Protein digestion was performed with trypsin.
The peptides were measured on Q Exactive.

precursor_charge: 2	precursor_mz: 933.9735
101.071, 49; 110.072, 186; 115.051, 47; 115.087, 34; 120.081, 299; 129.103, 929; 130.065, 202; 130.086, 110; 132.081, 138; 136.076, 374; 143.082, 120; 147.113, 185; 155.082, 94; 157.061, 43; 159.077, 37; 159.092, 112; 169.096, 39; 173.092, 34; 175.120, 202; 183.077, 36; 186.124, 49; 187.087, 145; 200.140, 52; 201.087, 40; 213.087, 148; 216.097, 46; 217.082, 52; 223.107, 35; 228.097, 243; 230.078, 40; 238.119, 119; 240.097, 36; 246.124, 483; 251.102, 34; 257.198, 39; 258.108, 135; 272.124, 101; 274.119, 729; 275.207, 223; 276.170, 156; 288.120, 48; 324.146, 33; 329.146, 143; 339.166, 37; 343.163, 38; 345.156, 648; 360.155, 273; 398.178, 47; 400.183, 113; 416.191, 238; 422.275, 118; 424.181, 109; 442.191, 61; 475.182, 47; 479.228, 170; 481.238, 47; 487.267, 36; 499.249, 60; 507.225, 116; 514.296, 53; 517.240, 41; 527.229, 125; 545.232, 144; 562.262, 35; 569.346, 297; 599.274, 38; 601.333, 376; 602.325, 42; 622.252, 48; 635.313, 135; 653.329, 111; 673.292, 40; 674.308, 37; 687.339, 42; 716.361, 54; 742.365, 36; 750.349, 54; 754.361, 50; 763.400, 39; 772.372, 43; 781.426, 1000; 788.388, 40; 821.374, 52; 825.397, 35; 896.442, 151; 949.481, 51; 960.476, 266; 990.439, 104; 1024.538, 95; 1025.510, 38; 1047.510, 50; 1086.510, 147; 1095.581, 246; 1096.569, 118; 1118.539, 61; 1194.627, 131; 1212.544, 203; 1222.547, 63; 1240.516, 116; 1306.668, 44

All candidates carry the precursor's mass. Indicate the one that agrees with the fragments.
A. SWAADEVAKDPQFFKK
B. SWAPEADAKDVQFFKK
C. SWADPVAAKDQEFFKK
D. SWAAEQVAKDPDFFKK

SWAAEQVAKDPDFFKK, option D.

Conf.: 99%
Fragment annotation: y1 at 147.113; y2 at 275.207; y3 at 422.275; y4 at 569.346; y6 at 781.426; y7 at 896.442; y8 at 1024.538; y9 at 1095.581; b2 at 274.119; b3 at 345.156; b4 at 416.191; b5 at 545.232; b6 at 673.292; b7 at 772.372; b10 at 1086.510; y1-H2O at 129.103; y1-NH3 at 130.086; y2-H2O at 257.198; y6-H2O at 763.400; b4-H2O at 398.178; b5-H2O at 527.229; b7-H2O at 754.361; b8-H2O at 825.397; a2 at 246.124; a5 at 517.240; internal AA-CO at 115.087; internal AA at 143.082; internal AE-CO at 173.092; internal AE-H2O at 183.077; internal AK at 200.140; internal AE at 201.087; internal DP at 213.087; internal EQ-H2O at 240.097; internal EQ at 258.108; internal AAE at 272.124; internal FK at 276.170; internal AEQ at 329.146; internal PDF at 360.155; internal AAEQ at 400.183; internal DPDF at 475.182; internal PDFF at 507.225; internal PDFFK at 635.313; imm Q at 101.071; imm F at 120.081; imm W at 159.092